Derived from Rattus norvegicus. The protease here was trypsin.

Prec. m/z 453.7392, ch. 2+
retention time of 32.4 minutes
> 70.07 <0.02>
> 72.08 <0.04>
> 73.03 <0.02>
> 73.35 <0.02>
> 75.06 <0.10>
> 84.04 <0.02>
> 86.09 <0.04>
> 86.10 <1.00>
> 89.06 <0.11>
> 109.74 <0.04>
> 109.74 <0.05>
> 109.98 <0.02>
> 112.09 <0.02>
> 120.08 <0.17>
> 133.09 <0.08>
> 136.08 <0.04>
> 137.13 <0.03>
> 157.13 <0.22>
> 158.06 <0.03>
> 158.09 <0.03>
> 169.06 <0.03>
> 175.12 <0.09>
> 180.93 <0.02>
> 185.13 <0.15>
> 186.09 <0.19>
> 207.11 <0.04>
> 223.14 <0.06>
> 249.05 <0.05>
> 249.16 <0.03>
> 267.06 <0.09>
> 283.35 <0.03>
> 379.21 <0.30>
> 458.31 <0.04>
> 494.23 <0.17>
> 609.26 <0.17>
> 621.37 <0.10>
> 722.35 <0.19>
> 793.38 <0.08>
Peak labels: 175.12 = y1 +R | 379.21 = y3 +GF | 494.23 = y4 +N[Deamidated] | 609.26 = y5 +D | 722.35 = y6 +I | 793.38 = y7 +A | 185.13 = b2 +IA | 158.09 = y1-NH3 | 157.13 = a2 | 86.10 = Imm-L/I | 112.09 = Imm-R-NH3 | 120.08 = Imm-F
Sequences that fit:
  IAIDN[Deamidated]GFR (0.99)
Modifications: deamidation on N5 | Precursor error: +3.5 ppm | Intensity explained: 65% | Bond coverage: 6 of 7 | Source protein: 3-alpha-hydroxysteroid dehydrogenase (Akr1c9, P23457) | Protein's organism: Rattus norvegicus